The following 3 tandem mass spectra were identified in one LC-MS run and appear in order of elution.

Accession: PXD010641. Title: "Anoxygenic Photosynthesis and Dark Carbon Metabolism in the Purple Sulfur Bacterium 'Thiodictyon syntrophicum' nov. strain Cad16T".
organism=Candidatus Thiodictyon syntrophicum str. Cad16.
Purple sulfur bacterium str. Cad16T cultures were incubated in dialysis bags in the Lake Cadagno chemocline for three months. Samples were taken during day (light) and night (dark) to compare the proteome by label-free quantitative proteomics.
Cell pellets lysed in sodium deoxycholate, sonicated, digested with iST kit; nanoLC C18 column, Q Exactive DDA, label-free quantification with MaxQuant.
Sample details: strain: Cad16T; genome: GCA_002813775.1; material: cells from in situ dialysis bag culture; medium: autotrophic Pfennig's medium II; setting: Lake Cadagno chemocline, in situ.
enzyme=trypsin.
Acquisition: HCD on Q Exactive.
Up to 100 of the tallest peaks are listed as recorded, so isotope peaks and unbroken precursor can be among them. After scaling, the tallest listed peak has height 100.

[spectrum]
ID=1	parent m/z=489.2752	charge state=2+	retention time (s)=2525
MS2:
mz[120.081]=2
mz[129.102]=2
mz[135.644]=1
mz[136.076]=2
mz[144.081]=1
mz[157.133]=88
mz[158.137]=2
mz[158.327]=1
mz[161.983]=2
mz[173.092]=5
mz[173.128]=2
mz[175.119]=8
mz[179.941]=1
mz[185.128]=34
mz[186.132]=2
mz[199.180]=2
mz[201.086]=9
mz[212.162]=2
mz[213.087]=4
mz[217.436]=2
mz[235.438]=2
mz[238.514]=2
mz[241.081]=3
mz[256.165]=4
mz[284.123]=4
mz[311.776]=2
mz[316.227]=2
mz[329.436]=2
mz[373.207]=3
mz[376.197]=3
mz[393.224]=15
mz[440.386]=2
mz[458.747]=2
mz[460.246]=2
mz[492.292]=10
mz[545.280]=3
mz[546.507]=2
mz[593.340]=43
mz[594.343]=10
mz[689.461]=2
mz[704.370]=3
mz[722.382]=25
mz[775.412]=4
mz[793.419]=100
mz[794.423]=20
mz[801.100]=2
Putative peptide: AIAETVAFR [99%]
PTMs: none; Backbone bonds with an ion: 6 of 8; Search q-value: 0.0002; Species: Candidatus Thiodictyon
Interpreted peaks: 175.119 is y1 | 393.224 is y3 | 492.292 is y4 | 593.340 is y5 | 722.382 is y6 | 793.419 is y7 | 185.128 is b2 | 256.165 is b3 | 376.197 is y3-NH3 | 704.370 is y6-H2O | 775.412 is y7-H2O | 157.133 is a2 | 173.092 is internal-AE-CO | 201.086 is internal-AE | 120.081 is F immonium | 158.137 is a2 13C | 186.132 is b2 13C | 594.343 is y5 13C | 794.423 is y7 13C

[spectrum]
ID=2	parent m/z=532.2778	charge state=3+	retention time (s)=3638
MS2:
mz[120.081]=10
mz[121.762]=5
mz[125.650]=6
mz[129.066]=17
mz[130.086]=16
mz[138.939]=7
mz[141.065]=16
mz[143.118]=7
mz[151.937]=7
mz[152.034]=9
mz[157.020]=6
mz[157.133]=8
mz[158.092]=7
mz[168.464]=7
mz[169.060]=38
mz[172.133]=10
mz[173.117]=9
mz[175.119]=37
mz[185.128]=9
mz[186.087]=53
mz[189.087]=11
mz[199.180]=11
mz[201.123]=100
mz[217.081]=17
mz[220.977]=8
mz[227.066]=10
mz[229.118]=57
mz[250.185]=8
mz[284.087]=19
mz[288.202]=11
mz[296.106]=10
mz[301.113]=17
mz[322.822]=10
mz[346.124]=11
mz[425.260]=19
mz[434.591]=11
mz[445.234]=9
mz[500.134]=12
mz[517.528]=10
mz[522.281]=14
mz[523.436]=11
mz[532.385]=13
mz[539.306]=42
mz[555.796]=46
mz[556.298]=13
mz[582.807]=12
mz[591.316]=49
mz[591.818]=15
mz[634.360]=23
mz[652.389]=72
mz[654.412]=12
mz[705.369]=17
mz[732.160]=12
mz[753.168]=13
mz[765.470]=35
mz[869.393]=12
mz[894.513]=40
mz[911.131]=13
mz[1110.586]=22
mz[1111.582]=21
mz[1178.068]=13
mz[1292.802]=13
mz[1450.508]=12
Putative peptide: GQDLASEEILNHLR [99%]
PTMs: none; Backbone bonds with an ion: 11 of 13; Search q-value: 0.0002; Species: Candidatus Thiodictyon
Interpreted peaks: 175.119 is y1 | 288.202 is y2 | 425.260 is y3 | 539.306 is y4 | 652.389 is y5 | 765.470 is y6 | 894.513 is y7 | 1110.586 is y9 | 555.796 is y9(2+) | 591.316 is y10(2+) | 705.369 is y12(2+) | 186.087 is b2 | 301.113 is b3 | 522.281 is y4-NH3 | 582.807 is y10-NH3(2+) | 169.060 is b2-NH3 | 284.087 is b3-NH3 | 158.092 is a2 | 157.133 is internal-LA-CO | 185.128 is internal-LA | 189.087 is internal-SE-CO | 201.123 is internal-DL-CO | 217.081 is internal-SE | 229.118 is internal-DL | 346.124 is internal-SEE | 556.298 is y9(2+) 13C | 591.818 is y10(2+) 13C | 1111.582 is y9 13C

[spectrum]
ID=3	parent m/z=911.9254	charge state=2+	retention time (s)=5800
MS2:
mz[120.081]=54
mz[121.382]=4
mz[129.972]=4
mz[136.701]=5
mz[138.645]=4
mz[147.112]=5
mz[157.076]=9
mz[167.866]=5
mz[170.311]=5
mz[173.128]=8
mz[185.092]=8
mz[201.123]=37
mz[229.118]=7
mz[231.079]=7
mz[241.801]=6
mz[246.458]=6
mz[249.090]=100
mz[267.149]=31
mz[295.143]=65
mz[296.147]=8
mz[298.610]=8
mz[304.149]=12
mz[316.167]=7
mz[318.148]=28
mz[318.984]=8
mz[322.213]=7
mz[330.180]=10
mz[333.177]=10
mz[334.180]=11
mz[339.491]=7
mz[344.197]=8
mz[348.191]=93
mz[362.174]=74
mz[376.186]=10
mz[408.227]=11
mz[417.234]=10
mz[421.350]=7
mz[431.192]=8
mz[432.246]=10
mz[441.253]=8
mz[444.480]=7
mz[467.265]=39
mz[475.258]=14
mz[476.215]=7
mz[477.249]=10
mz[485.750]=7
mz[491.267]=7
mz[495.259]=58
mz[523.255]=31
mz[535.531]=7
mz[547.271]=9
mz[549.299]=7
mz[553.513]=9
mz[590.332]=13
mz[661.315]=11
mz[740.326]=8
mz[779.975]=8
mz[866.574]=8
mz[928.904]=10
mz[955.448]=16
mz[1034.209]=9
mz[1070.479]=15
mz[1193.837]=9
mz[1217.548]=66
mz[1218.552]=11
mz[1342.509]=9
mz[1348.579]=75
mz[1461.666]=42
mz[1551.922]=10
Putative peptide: M(ox)TLLMFDFFNDVADK [99%]
PTMs: oxidation on M1; Backbone bonds with an ion: 11 of 14; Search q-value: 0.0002; Species: Candidatus Thiodictyon
Interpreted peaks: 147.112 is y1 | 333.177 is y3 | 432.246 is y4 | 547.271 is y5 | 661.315 is y6 | 955.448 is y8 | 1070.479 is y9 | 1217.548 is y10 | 1348.579 is y11 | 1461.666 is y12 | 249.090 is b2 | 362.174 is b3 | 475.258 is b4 | 185.092 is b2-CH4SO | 231.079 is b2-H2O | 334.180 is a3 | 267.149 is internal-FF-CO | 295.143 is internal-FF | 476.215 is internal-FNDV | 120.081 is F immonium | 296.147 is internal-FF 13C | 1218.552 is y10 13C